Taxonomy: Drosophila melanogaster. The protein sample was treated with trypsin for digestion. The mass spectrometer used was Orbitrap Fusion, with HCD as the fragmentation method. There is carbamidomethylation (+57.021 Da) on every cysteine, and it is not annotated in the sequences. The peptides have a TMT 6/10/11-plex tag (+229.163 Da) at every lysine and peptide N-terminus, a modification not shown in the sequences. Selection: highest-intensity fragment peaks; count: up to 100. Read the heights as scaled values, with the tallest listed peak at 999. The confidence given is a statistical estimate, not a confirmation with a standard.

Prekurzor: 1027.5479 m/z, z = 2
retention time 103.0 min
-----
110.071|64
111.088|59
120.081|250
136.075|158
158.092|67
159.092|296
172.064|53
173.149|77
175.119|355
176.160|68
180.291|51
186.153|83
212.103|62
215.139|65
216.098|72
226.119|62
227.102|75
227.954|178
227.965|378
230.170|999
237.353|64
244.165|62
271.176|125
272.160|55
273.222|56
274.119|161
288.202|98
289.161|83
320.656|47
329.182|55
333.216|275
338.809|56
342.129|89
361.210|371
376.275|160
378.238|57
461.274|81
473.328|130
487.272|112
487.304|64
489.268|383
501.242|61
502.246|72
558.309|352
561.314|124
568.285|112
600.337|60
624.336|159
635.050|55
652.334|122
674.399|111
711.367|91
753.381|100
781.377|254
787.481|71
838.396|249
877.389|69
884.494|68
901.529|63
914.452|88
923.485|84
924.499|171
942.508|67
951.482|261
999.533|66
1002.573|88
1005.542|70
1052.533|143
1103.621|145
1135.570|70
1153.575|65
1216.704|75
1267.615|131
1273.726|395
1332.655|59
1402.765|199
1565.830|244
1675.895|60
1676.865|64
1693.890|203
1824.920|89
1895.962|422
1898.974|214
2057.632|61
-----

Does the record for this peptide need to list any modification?
None to report.

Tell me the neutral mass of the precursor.
2053.081 Da, i.e. (m/z − 1.00728) × 2.

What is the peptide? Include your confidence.
MQYEGLTTNLLSWIR, 0.99

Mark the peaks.
175.12 [y1]; 288.20 [y2]; 561.31 [y4]; 674.40 [y5]; 787.48 [y6]; 901.53 [y7]; 1002.57 [y8]; 1103.62 [y9]; 1216.70 [y10]; 1273.73 [y11]; 1402.77 [y12]; 1565.83 [y13]; 1693.89 [y14]; 361.21 [b1]; 489.27 [b2]; 652.33 [b3]; 781.38 [b4]; 838.40 [b5]; 951.48 [b6]; 1052.53 [b7]; 1153.58 [b8]; 1267.62 [b9]; 158.09 [y1-17]; 271.18 [y2-17]; 884.49 [y7-17]; 600.34 [y10-17^2]; 1676.87 [y14-17]; 1135.57 [b8-18]; 333.22 [a1]; 461.27 [a2]; 624.34 [a3]; 753.38 [a4]; 923.49 [a6]; 215.14 [LT internal]; 216.10 [TN internal]; 272.16 [GLT internal]; 274.12 [SW internal]; 329.18 [TNL internal]; 136.08 [immonium Y]; 159.09 [immonium W]; 230.17 [intact tag]